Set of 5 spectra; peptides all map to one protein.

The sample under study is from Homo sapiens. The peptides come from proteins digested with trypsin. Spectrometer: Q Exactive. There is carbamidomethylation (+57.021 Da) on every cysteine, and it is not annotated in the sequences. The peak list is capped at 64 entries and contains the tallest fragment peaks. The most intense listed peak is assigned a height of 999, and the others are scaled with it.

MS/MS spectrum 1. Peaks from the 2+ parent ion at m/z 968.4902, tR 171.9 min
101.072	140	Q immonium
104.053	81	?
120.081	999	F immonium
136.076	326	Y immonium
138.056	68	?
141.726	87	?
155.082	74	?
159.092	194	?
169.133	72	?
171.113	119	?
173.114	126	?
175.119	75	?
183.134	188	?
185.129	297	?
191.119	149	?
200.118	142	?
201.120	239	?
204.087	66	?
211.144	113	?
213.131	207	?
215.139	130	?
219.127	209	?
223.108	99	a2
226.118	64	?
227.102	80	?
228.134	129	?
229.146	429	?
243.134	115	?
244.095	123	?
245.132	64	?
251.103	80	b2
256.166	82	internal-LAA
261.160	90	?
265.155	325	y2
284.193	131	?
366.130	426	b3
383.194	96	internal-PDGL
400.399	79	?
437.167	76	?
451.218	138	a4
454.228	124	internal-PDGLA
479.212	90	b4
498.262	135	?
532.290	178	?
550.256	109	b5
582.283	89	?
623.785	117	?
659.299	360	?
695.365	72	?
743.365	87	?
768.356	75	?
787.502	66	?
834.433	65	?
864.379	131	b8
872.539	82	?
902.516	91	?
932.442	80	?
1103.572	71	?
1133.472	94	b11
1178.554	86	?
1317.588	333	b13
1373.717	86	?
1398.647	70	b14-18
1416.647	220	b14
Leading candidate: SYDIAQDAPDGLAVLAAFV [0.99]

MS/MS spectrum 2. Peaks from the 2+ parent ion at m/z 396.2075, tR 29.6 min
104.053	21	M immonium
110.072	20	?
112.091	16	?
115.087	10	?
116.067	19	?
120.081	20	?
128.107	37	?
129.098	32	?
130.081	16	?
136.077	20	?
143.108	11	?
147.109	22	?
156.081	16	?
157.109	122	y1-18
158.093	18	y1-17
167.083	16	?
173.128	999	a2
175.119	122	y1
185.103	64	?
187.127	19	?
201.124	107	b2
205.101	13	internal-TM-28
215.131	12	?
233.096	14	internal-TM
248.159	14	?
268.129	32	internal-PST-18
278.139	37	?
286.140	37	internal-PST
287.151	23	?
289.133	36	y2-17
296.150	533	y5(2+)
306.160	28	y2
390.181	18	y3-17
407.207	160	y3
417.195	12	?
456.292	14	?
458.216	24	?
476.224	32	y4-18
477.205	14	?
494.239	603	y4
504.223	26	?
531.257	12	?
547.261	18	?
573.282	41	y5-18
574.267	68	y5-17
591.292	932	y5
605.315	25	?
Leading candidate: SLPSTMR [0.99]

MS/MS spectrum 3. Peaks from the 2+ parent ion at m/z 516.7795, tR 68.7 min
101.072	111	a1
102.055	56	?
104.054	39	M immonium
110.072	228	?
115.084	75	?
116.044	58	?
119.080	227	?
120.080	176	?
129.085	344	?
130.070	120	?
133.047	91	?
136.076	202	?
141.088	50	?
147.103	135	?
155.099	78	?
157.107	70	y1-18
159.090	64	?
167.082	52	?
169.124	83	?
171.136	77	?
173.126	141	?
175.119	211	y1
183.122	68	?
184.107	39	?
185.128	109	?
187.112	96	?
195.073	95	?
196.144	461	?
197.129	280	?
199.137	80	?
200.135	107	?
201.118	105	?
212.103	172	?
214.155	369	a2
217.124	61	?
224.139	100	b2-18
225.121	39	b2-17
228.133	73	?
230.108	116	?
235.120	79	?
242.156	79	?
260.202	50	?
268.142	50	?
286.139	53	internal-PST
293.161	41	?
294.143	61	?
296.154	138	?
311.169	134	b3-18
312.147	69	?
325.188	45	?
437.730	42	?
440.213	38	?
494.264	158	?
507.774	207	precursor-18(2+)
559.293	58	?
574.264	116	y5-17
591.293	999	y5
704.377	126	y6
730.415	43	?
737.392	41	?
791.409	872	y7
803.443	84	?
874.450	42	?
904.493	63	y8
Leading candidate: QISLPSTMR [0.99]

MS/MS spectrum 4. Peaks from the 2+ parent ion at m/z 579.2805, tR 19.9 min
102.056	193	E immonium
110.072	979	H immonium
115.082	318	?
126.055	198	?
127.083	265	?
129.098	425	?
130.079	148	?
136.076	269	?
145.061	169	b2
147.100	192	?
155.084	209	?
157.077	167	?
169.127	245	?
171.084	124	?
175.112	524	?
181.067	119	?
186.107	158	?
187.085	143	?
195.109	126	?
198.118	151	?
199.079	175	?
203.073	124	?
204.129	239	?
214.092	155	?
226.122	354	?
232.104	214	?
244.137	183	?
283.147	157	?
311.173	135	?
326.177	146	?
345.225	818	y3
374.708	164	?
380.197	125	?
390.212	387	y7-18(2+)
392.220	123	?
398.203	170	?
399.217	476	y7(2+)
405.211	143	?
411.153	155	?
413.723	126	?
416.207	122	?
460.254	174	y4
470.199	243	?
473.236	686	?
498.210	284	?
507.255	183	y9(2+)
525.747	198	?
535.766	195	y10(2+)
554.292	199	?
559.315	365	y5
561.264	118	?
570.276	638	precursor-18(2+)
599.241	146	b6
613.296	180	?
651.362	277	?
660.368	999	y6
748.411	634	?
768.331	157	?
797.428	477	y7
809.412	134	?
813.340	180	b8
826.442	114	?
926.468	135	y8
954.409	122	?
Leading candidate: SGSEHTVDGIR [0.99]

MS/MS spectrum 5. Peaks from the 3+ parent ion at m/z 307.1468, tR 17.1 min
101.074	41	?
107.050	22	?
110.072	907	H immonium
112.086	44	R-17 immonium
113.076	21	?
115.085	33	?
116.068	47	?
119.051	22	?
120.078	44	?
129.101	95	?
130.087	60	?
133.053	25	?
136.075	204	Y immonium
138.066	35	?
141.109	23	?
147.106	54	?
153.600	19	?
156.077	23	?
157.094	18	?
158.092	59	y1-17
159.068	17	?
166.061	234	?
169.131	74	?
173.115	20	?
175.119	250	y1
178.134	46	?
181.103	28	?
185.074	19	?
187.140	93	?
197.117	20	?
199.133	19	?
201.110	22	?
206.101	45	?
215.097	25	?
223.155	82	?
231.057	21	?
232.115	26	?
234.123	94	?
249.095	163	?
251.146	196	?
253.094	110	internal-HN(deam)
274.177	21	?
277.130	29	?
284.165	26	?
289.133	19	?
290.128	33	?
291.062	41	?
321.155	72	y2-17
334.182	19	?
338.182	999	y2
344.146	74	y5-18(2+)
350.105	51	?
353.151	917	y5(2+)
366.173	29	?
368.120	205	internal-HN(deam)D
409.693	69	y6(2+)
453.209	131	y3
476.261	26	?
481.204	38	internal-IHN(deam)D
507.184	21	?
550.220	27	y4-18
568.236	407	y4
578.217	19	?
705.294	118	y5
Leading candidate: TIHN(deam)DYR [0.99]

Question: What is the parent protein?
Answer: Carbonic anhydrase 6 (CA6, P23280).

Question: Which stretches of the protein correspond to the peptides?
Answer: QISLPSTMR (88-96), SLPSTMR (90-96), SGSEHTVDGIR (122-132), SYDIAQDAPDGLAVLAAFV (148-166), TIHNDYR (258-264).

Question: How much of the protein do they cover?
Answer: 15% coverage, from 46 of 308 residues.